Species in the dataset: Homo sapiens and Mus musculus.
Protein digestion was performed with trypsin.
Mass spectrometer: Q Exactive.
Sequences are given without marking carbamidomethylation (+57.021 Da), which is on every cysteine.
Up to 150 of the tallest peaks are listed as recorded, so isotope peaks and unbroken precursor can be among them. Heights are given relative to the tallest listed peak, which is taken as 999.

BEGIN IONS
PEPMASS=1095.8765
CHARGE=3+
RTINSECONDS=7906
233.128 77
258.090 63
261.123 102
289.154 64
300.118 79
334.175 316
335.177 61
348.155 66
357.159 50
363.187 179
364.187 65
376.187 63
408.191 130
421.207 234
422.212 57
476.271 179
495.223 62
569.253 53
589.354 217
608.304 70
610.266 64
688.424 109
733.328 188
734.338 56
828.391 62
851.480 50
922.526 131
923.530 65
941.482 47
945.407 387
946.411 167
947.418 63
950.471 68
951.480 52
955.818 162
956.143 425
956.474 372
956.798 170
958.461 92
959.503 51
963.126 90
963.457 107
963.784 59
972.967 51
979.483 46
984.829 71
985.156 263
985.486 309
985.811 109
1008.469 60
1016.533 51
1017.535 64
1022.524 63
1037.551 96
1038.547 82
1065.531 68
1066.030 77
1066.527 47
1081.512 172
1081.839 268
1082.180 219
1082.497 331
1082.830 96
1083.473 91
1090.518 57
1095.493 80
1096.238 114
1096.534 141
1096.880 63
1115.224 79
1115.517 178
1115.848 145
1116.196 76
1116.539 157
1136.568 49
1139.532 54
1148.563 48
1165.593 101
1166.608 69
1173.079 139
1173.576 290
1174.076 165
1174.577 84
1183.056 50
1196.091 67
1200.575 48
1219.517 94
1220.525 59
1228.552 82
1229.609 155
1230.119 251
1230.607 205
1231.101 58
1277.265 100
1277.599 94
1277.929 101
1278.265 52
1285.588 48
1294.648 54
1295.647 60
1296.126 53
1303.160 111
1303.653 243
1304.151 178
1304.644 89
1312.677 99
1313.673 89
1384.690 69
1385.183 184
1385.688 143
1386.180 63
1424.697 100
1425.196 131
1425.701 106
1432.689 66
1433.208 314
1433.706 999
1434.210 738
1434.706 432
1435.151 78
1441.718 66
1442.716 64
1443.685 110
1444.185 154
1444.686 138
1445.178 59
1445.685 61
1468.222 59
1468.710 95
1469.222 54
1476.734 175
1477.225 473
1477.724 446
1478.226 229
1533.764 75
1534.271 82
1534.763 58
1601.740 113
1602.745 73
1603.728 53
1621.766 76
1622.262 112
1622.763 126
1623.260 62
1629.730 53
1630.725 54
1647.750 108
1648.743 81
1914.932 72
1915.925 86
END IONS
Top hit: GYISPYFINTSKGQKCEFQDAYVLLSEK
Confidence in the match: 0.99
Lower-ranked matches: none
Modifications: only the fixed ones
Chemical formula: C150H225N35O46S
Calculated monoisotopic mass: 3284.6064 Da
Mass error: +0.4 ppm
Matched intensity: 49%
Bond coverage: 18 of 27
Precursor neutral mass: 3284.608 Da
Order taken from the database: G1-I3, N9-T10, S11-K12, G13-K15, F18-Q19, S26-K28
Assignments: y3 363.187, y4 476.271, y5 589.354, y6 688.424, y7 851.480, y8 922.526, y9 1037.551, y11 1312.677, y12 1441.718, y13 1601.740, y16 1914.932, y18(2+) 1065.531, y20(2+) 1173.079, y21(2+) 1229.609, y22(2+) 1303.160, y23(2+) 1384.690, y24(2+) 1433.208, y25(2+) 1476.734, b3 334.175, b4 421.207, b7 828.391, b8 941.482, y12-NH3 1424.697, y25-NH3(2+) 1468.222, b10-NH3 1139.532, internal SPY 348.155, internal YIS 364.187, internal PYF 408.191, internal SPYF 495.223, b3 M+1 335.177, b4 M+1 422.212, y8 M+1 923.530, y9 M+1 1038.547, y18(2+) M+1 1066.030, y18(2+) M+2 1066.527, y20(2+) M+1 1173.576, y20(2+) M+2 1174.076, y20(2+) M+3 1174.577, y21(2+) M+1 1230.119, y22(2+) M+1 1303.653, y22(2+) M+2 1304.151, y22(2+) M+3 1304.644, y11 M+1 1313.673, y23(2+) M+1 1385.183, y23(2+) M+2 1385.688, y23(2+) M+3 1386.180, y12-NH3 M+1 1425.701, y24(2+) M+1 1433.706, y24(2+) M+2 1434.210, y24(2+) M+3 1434.706, y12 M+1 1442.716, y25(2+) M+1 1477.225, y25(2+) M+2 1477.724, y25(2+) M+3 1478.226, y13 M+1 1602.745, y16 M+1 1915.925